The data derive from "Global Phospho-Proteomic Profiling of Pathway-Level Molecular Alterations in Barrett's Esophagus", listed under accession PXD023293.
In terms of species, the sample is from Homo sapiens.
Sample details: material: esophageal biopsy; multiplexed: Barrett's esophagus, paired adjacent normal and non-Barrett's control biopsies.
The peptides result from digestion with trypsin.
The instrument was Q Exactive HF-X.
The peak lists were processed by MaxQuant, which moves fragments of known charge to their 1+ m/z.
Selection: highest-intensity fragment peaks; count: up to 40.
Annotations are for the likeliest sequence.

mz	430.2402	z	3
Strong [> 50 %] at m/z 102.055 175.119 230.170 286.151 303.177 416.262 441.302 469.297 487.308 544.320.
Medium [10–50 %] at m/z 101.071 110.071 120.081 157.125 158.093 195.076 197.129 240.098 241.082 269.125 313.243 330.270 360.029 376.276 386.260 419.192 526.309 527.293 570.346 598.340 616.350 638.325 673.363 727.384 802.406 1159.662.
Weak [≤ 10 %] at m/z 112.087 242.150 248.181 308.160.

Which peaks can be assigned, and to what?
175.119 y1+ +R
303.177 y2+ +Q
416.262 y3+ +L
544.320 y4+ +Q
673.363 y5+ +E
802.406 y6+ +E
1159.662 y7+ +K(tmt)
487.308 b2+ +EK(tmt)
616.350 b3+ +E
158.093 y1-NH3+
286.151 y2-NH3+
526.309 y4-H2O+
527.293 y4-NH3+
469.297 b2-H2O+
598.340 b3-H2O+
727.384 b4-H2O+
102.055 a1+
242.150 internal QL
101.071 Imm-Q
112.087 Imm-R-NH3
230.170 tag ion

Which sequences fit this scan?
  EK(tmt)EEQLQR (very strong, 99%)

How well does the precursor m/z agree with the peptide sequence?
theoretical_mz=430.2401; error=+0.2 ppm.